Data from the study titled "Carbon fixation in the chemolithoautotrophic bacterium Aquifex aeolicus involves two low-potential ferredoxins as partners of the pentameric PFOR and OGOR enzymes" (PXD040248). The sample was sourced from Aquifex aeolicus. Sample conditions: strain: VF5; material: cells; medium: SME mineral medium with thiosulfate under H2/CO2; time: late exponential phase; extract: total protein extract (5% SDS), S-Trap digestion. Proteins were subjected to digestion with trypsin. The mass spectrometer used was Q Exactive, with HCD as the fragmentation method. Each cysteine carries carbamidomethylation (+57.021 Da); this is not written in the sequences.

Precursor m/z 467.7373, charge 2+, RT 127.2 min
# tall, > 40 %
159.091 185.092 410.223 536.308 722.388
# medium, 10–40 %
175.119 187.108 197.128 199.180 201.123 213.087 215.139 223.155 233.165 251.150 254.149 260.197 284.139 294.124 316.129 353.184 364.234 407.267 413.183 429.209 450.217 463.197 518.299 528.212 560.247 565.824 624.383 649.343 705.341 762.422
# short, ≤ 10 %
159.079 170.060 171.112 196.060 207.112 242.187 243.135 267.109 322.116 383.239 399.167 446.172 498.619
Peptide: DPWEFLK (high, 98%)
Mods: none; Formula: C46H63N9O12; Calculated mass: 933.4596 Da; Precursor mass error: +0.5 ppm; Intensity explained: 61%; Bond coverage: 5 of 6; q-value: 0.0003; Protein match: Adenylosuccinate lyase (purB, O66856); Taxon: Aquifex aeolicus; Measured neutral mass: 933.460 Da
Interpreted peaks: y2 = 260.197 | y3 = 407.267 | y4 = 536.308 | y5 = 722.388 | y6++ = 410.223 | b2 = 213.087 | b3 = 399.167 | b4 = 528.212 | y2-H2O = 242.187 | y4-H2O = 518.299 | y5-NH3++ = 353.184 | a2 = 185.092 | int(PW) = 284.139 | int(WE) = 316.129 | int(PWE) = 413.183 | int(WEF) = 463.197 | int(PWEF) = 560.247 | imm(W) = 159.091